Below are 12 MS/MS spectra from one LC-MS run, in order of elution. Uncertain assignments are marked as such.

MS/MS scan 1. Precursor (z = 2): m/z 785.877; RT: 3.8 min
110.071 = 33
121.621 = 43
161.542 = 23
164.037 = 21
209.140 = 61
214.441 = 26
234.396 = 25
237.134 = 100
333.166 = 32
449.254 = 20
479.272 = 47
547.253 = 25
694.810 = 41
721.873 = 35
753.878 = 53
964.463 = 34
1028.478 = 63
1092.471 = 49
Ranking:
1. HVNKPPVSGGEM(+15.99)M(+15.99)R, 0.60
Peak identities: 1092.471 -> y10; 237.134 -> b2; 479.272 -> b4; 1028.478 -> y10-CH4SO; 333.166 -> b3-H2O; 209.140 -> a2; 753.878 -> p-CH4SO^2; 110.071 -> imm H

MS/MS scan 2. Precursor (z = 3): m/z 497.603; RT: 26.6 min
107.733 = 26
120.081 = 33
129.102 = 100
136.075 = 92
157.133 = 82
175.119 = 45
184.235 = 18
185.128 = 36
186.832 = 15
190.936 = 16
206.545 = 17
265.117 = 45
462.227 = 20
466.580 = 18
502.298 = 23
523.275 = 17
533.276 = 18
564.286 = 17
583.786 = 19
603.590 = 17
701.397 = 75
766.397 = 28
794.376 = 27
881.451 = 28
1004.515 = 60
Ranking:
1. ALSSKPIFNAGTER, 0.90
Mods: none
Monoisotopic mass: 1489.7889 Da
Matched intensity: 34%
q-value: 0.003
From protein: C2 domain-containing protein (ASPBRDRAFT_55645, A0A1L9UH36)
Peak identities: 175.119 -> y1; 462.227 -> y4; 794.376 -> y7; 1004.515 -> y9; 185.128 -> b2; 157.133 -> a2; 120.081 -> imm F

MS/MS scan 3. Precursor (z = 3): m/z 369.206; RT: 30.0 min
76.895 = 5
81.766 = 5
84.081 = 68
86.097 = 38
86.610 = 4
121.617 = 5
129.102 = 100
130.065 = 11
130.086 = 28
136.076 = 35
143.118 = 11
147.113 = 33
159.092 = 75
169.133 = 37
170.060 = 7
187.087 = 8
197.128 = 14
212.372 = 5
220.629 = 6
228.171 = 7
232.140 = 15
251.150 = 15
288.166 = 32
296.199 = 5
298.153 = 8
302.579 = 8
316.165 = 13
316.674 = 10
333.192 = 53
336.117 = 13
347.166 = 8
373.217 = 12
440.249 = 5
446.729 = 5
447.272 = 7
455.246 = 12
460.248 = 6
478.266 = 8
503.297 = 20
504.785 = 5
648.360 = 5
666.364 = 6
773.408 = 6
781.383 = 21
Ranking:
1. PVKDYGIWK, 0.99
Mods: none
Monoisotopic mass: 1104.5968 Da
Matched intensity: 75%
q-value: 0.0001
From protein: LTD domain-containing protein (ASPBRDRAFT_61553, A0A1L9V2F2)
Peak identities: 147.113 -> y1; 333.192 -> y2; 503.297 -> y4; 666.364 -> y5; 781.383 -> y6; 455.246 -> y7^2; 504.785 -> y8^2; 197.128 -> b2; 440.249 -> b4; 220.629 -> b4^2; 773.408 -> b7; 129.102 -> y1-H2O; 130.086 -> y1-NH3; 316.165 -> y2-NH3; 446.729 -> y7-NH3^2; 169.133 -> a2; 228.171 -> int VK; 336.117 -> int DYG; 84.081 -> imm K-NH3; 86.097 -> imm L/I; 136.076 -> imm Y; 159.092 -> imm W

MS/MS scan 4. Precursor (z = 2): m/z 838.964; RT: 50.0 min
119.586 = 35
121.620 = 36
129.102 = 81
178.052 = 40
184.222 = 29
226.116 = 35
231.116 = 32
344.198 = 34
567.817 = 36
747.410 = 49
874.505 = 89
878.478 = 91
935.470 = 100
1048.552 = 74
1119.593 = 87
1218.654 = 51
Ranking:
1. SKGSVVAIGMPAGAYLR, 0.90
Mods: none
Monoisotopic mass: 1675.9080 Da
Matched intensity: 44%
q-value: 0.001
From protein: alcohol dehydrogenase (ASPBRDRAFT_58052, A0A1L9UAX2)
Peak identities: 747.410 -> y7; 935.470 -> y9; 1048.552 -> y10; 1119.593 -> y11; 1218.654 -> y12; 226.116 -> int PAG

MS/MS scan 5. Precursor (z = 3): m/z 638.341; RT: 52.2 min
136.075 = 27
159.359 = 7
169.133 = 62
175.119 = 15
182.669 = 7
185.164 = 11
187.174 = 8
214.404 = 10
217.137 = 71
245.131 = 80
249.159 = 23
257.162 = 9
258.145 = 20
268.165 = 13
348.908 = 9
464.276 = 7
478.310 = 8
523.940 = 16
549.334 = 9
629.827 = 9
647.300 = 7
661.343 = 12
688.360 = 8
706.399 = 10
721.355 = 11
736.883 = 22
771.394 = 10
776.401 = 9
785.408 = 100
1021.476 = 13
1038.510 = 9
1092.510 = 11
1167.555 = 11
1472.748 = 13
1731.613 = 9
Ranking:
1. LMVPPGLLASGTDEEKQK, 0.90
Mods: none
Monoisotopic mass: 1911.9976 Da
Matched intensity: 60%
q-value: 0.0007
From protein: Peptidase M24 domain-containing protein (ASPBRDRAFT_210969, A0A1L9U6A5)
Peak identities: 661.343 -> y5; 1021.476 -> y9; 1092.510 -> y10; 688.360 -> y13^2; 1472.748 -> y14; 736.883 -> y14^2; 785.408 -> y15^2; 523.940 -> y15^3; 245.131 -> b2; 257.162 -> y2-H2O; 258.145 -> y2-NH3; 776.401 -> y15-H2O^2; 217.137 -> a2; 268.165 -> int PGL; 549.334 -> int PPGLLA

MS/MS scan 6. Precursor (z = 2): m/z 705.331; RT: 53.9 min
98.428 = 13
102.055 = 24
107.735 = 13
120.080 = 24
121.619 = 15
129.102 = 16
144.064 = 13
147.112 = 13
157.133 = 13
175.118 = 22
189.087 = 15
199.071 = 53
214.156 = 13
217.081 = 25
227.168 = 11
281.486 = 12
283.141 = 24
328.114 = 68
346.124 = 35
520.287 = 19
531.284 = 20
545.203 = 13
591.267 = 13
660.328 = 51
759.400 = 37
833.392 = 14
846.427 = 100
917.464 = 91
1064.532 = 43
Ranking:
1. DTEFASVEELNR, 0.99
Mods: none
Monoisotopic mass: 1408.6470 Da
Matched intensity: 74%
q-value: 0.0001
From protein: Retinol dehydrogenase 12 (ASPBRDRAFT_162852, A0A1L9U648)
Peak identities: 175.118 -> y1; 531.284 -> y4; 660.328 -> y5; 759.400 -> y6; 846.427 -> y7; 917.464 -> y8; 1064.532 -> y9; 217.081 -> b2; 346.124 -> b3; 199.071 -> b2-H2O; 328.114 -> b3-H2O; 189.087 -> a2; 102.055 -> imm E; 120.080 -> imm F

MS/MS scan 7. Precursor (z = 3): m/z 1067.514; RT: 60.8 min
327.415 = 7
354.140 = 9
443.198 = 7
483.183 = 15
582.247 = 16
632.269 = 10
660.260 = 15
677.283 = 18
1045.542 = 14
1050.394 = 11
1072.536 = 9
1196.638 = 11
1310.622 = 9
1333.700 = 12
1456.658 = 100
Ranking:
1. DTHEVWNTQGNQEISQHQFQYTLALGR, 0.60
Peak identities: 1196.638 -> y10; 1333.700 -> y11; 354.140 -> b3; 483.183 -> b4; 582.247 -> b5

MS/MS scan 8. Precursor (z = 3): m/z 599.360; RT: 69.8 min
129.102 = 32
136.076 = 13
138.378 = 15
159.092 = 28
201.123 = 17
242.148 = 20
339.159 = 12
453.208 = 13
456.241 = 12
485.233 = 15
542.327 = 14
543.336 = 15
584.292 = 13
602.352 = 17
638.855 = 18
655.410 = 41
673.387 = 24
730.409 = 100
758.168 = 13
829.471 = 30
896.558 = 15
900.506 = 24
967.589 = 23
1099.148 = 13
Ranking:
1. TKAAVALLQAVGAGADLVK, 0.90
Mods: none
Monoisotopic mass: 1795.0567 Da
Matched intensity: 64%
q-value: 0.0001
From protein: Large ribosomal subunit protein uL4 (ASPBRDRAFT_45745, A0A1L9UCZ0)
Peak identities: 602.352 -> y6; 673.387 -> y7; 730.409 -> y8; 829.471 -> y9; 900.506 -> y10; 542.327 -> b6; 655.410 -> b7; 896.558 -> b9; 967.589 -> b10; 129.102 -> y1-H2O; 242.148 -> int LQ

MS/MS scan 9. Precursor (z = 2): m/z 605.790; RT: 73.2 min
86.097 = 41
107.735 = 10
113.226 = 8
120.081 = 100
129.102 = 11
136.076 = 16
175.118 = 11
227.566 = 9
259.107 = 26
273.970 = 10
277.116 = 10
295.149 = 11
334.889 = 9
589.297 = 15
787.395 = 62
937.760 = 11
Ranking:
1. (+42.01)-SFFPTPTSER, 0.90
Mods: acetylation on the N-terminus
Monoisotopic mass: 1209.5666 Da
Matched intensity: 65%
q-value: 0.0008
From protein: CENP-V/GFA domain-containing protein (ASPBRDRAFT_43650, A0A1L9UKS7)
Peak identities: 175.118 -> y1; 589.297 -> y5; 295.149 -> y5^2; 787.395 -> y7; 277.116 -> b2; 259.107 -> b2-H2O; 120.081 -> imm F

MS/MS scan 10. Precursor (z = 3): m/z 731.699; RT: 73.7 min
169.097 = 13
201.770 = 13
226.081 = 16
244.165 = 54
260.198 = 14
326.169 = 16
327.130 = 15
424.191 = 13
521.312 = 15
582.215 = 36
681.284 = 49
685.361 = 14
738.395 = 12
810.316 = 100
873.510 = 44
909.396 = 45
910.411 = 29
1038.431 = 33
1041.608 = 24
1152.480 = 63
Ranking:
1. (+42.01)-SEHGEVEVENPAAAFQVLPK, 0.90
Mods: acetylation on the N-terminus
Monoisotopic mass: 2192.0750 Da
Matched intensity: 82%
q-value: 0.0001
From protein: Small ribosomal subunit protein uS7 domain-containing protein (ASPBRDRAFT_72734, A0A1L9URN2)
Peak identities: 244.165 -> y2; 873.510 -> y8; 1041.608 -> y10; 521.312 -> y10^2; 582.215 -> b5; 681.284 -> b6; 810.316 -> b7; 909.396 -> b8; 1038.431 -> b9; 1152.480 -> b10; 910.411 -> b17-NH3^2; 169.097 -> int PA

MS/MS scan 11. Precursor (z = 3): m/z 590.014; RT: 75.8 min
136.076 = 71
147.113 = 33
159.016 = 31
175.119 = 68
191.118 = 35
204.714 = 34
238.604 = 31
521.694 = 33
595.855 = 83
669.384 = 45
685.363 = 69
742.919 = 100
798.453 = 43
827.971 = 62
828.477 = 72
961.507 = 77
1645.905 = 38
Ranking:
1. LGLFFPRPEIVPNLR, 0.90
Mods: none
Monoisotopic mass: 1767.0196 Da
Matched intensity: 47%
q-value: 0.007
From protein: Xylulose kinase (ASPBRDRAFT_206371, A0A1L9ULA2)
Peak identities: 175.119 -> y1; 595.855 -> y10^2; 669.384 -> y11^2; 742.919 -> y12^2; 827.971 -> y14^2; 828.477 -> y14^2 13C

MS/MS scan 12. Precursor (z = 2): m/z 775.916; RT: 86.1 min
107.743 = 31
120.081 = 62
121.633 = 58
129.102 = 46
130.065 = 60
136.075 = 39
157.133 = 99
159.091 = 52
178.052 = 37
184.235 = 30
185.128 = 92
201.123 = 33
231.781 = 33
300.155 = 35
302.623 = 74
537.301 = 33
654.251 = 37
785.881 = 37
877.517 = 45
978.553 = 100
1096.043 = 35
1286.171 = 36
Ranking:
1. ALDC(+57.02)LTNLLNYLK, 0.90
Mods: carbamidomethylation on C4
Monoisotopic mass: 1549.8174 Da
Matched intensity: 44%
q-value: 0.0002
From protein: Fatty acid synthase subunit beta (ASPBRDRAFT_194025, A0A1L9UV02)
Peak identities: 537.301 -> y4; 877.517 -> y7; 978.553 -> y8; 185.128 -> b2; 300.155 -> b3; 129.102 -> y1-H2O; 157.133 -> a2; 136.075 -> imm Y

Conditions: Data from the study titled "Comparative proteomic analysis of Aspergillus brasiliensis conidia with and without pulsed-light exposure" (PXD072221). Organism: Aspergillus brasiliensis CBS 101740. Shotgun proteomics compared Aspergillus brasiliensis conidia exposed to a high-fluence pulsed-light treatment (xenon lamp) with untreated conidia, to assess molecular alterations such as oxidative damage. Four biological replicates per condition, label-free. Sample conditions: strain: CBS 101740; material: conidia; treatment: pulsed light; dose: 1.24 J/cm2. Proteolytic enzyme: trypsin. Data acquired on Q Exactive HF.